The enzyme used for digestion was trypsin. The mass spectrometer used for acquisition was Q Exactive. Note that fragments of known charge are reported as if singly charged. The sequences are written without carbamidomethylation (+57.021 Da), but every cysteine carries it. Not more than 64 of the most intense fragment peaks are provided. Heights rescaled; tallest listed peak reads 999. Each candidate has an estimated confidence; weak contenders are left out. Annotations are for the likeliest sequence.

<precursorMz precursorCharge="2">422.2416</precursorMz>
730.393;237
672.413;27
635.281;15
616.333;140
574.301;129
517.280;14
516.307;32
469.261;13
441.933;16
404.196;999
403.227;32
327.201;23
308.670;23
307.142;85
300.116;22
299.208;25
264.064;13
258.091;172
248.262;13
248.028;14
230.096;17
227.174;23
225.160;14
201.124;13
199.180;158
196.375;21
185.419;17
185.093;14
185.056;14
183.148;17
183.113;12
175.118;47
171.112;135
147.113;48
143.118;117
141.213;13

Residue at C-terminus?
Lysine, i.e. K.

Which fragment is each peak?
147.113 y(1)
307.142 y(2)
404.196 y(3)
517.280 y(4)
574.301 y(5)
730.393 y(7)
171.112 b(2)
327.201 b(4)
143.118 a(2)
299.208 a(4)
230.096 internal PC-28
258.091 internal PC

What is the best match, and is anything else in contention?
LGVGIPCK (very strong, 99%)

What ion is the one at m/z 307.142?
The ion y(2) accounts for m/z 307.142: the last 2 residues (CK), charge 1+.

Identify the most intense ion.
m/z 404.196 is y(3): the last 3 residues (PCK), charge 1+.